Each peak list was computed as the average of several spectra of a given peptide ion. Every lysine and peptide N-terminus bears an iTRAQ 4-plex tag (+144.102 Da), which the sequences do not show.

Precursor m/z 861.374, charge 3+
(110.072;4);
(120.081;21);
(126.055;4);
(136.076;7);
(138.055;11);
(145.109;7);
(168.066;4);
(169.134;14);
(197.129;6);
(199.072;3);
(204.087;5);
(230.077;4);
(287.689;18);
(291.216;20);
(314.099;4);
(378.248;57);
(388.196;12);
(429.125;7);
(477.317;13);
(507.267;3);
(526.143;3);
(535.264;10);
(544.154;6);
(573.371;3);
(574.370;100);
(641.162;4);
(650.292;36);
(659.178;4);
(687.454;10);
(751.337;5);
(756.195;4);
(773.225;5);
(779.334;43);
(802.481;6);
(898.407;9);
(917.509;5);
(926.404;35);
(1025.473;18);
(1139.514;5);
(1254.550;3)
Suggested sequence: GGEFDEFVNDDT[+79.9663]DDDLPVSK (confident, 99%)
Modified residues: phosphorylation on T12
Formula: C102[13C]6H161N24[15N]2O45P
Bonds covered: 15 of 19
Protein match: RNA polymerase-associated protein CTR9 homolog (Ctr9, Q62018)
Protein's organism: Mus musculus
Order not fixed by the main ion series: G1-E3, D11-D13
Labelled peaks: y1 = 291.216, y2 = 378.248, y3 = 477.317, y4 = 574.370, y4(2+) = 287.689, y5 = 687.454, y6 = 802.481, y7 = 917.509, b3 = 388.196, b4 = 535.264, b5 = 650.292, b6 = 779.334, b7 = 926.404, b8 = 1025.473, b9 = 1139.514, b10 = 1254.550, a4 = 507.267, a6 = 751.337, a7 = 898.407, int. PV-28 = 169.134, int. PV = 197.129, int. ND = 230.077, F immonium = 120.081, tag ion = 145.109

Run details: Species: Mus musculus. Fragmentation mode: HCD.